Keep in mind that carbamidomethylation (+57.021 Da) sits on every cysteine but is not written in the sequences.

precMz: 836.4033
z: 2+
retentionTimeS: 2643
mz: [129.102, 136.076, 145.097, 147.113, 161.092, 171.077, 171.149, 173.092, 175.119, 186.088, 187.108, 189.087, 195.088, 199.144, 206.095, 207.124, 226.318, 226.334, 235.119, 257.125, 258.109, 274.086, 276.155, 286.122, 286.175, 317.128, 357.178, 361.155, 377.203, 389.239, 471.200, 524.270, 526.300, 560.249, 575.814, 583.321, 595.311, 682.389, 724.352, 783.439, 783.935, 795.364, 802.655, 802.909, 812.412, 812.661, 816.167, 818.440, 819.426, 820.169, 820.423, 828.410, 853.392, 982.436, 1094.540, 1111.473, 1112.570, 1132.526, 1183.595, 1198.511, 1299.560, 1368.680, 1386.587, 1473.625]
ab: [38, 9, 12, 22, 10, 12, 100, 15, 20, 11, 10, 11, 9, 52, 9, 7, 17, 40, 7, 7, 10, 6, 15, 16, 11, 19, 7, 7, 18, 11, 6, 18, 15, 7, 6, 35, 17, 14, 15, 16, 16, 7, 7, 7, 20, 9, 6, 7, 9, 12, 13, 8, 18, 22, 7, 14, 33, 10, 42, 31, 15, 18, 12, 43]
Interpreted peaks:
- y1, 147.113
- y2, 276.155
- y3, 389.239
- y4, 526.300
- y5, 583.321
- y6, 682.389
- y7, 783.439
- y11, 1183.595
- y13, 1368.680
- b2, 173.092
- b4, 361.155
- b6, 560.249
- y1-H2O, 129.102
- y10-H2O, 1094.540
- b3-H2O, 286.122
- b5-H2O, 471.200
- a2, 145.097
- internal-GQA, 257.125
- internal-MGQ, 317.128
Best candidate: ATMGQAEEATVGHIEK, confident
PTMs: none
Bond coverage: 12 of 15
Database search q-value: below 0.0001
From protein: A-kinase anchor protein 5 (Akap5, P24587)
Protein positions: 412-427
Taxon: Rattus norvegicus
Neutral mass: 1670.792 Da
Probable second peptide in the scan: VVSSTSEEEEAFTEK (2+), giving b2 199.144, b3 286.175, y3 377.203, y4 524.270, y5 595.311, y6 724.352, y7 853.392, y8 982.436, y9 1111.473, y10 1198.511, y11 1299.560, y12 1386.587, y13 1473.625

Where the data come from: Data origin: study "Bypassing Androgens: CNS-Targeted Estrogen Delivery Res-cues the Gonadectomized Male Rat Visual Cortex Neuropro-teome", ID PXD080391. Species of origin: Rattus norvegicus. The study asks how androgen deprivation by orchiectomy changes the visual cortex proteome of male Brown Norway rats. It also tests whether brain-targeted estradiol delivery from DHED prodrug eye drops reverses these changes. The discovery comparison is intact (naive) versus orchiectomized rats, n=5 each; a second set compares orchiectomized rats given DHED or vehicle eye drops for 21 days. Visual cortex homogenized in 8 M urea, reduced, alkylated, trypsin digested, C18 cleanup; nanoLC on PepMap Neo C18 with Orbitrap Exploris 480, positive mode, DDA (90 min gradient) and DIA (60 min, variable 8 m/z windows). Conditions of this sample: strain: Brown Norway; material: visual cortex. Proteolysis: trypsin. The mass spectrometer was Orbitrap Exploris 480.